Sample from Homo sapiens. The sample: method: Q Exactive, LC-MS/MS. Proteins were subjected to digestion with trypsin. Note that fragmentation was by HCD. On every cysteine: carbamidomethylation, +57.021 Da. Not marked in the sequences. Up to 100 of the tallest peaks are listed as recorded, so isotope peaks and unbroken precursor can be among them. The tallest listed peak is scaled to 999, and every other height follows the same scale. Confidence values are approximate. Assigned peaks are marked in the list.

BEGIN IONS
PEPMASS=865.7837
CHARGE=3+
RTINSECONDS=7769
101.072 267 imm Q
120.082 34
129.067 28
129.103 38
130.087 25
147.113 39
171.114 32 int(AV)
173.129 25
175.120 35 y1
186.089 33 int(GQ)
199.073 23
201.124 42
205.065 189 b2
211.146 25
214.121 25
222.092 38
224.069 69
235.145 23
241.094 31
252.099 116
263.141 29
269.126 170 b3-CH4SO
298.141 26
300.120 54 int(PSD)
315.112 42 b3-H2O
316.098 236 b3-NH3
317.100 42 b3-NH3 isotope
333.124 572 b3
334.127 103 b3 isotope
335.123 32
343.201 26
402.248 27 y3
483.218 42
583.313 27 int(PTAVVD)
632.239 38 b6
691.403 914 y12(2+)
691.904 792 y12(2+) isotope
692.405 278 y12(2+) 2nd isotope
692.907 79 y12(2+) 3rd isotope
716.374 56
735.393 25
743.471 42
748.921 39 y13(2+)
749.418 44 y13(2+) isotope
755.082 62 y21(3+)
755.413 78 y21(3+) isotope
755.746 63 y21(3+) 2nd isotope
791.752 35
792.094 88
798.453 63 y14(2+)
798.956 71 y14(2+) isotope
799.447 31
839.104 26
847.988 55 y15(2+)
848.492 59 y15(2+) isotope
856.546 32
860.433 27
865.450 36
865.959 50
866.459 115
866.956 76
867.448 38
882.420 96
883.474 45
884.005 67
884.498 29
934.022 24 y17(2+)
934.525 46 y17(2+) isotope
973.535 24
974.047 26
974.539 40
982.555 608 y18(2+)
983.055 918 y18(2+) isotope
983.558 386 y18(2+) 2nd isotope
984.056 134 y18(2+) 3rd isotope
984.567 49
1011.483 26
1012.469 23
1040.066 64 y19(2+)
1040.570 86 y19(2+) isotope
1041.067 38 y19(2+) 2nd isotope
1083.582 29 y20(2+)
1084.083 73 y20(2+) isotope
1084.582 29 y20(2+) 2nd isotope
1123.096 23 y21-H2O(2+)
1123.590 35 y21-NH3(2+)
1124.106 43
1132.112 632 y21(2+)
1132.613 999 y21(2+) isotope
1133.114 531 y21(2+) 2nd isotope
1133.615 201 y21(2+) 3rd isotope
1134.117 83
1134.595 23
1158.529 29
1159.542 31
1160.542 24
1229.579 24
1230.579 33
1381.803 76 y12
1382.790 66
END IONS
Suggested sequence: M(+15.99)GQPSDPTAVVDPQTRVLGVENLR (almost certain)
PTMs: oxidation on M1; Elemental formula: C109H183N33O38S; Monoisotopic mass: 2594.3122 Da; Mass error: +6.6 ppm; From protein: Choline dehydrogenase, mitochondrial (CHDH, Q8NE62); Position in protein: 518-541; Precursor neutral mass: 2594.329 Da